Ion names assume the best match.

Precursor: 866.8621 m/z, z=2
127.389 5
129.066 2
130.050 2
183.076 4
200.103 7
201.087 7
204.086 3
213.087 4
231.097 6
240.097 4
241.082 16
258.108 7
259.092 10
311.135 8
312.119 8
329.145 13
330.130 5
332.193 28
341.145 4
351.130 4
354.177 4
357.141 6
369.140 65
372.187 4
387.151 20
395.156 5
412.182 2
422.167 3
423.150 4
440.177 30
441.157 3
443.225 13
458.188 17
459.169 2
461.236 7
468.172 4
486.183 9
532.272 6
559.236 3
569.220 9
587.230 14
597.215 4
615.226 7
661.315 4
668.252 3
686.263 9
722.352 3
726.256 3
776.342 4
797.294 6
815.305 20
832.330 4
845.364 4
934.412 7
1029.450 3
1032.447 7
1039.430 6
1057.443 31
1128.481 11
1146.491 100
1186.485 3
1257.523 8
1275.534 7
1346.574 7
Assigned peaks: 332.19 -> y(2), 461.24 -> y(3), 532.27 -> y(4), 661.32 -> y(5), 776.34 -> y(6), 934.41 -> y(8), 1146.49 -> y(10), 1275.53 -> y(11), 1346.57 -> y(12), 259.09 -> b(2), 387.15 -> b(3), 458.19 -> b(4), 587.23 -> b(5), 443.23 -> y(3)-H2O, 1128.48 -> y(10)-H2O, 1257.52 -> y(11)-H2O, 241.08 -> b(2)-H2O, 369.14 -> b(3)-H2O, 440.18 -> b(4)-H2O, 441.16 -> b(4)-NH3, 569.22 -> b(5)-H2O, 231.10 -> a(2), 559.24 -> a(5), 183.08 -> int. AE-H2O, 200.10 -> int. QA, 201.09 -> int. AE, 213.09 -> int. PD, 240.10 -> int. EQ-H2O, 258.11 -> int. EQ, 311.14 -> int. EQA-H2O, 312.12 -> int. EAE-H2O, 329.15 -> int. EQA, 330.13 -> int. EAE, 354.18 -> int. EK(gg)-H2O, 372.19 -> int. EK(gg), 486.18 -> int. PDGTD, 615.23 -> int. PDGTDE
Call: EEQAEPDGTDEAEK(gg)A
Confidence: 99%
Competing matches: none
Precursor mass error: +1.5 ppm | Share of listed intensity explained: 76% | Bond coverage: 10 of 14 | From protein: Myosin-4 (unc-54, P02566) | Precursor neutral mass: 1731.710 Da

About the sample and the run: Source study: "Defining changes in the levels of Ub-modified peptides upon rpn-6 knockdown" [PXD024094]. The origin of the sample is Caenorhabditis elegans. Sample conditions: material: whole worms; genotype: wild type; time: day 5 of adulthood; extract: diGly (K-ε-GG) peptide enrichment; treatment: vector RNAi (control). Proteins were proteolysed with trypsin. Recorded with HCD fragmentation (instrument: Q Exactive HF).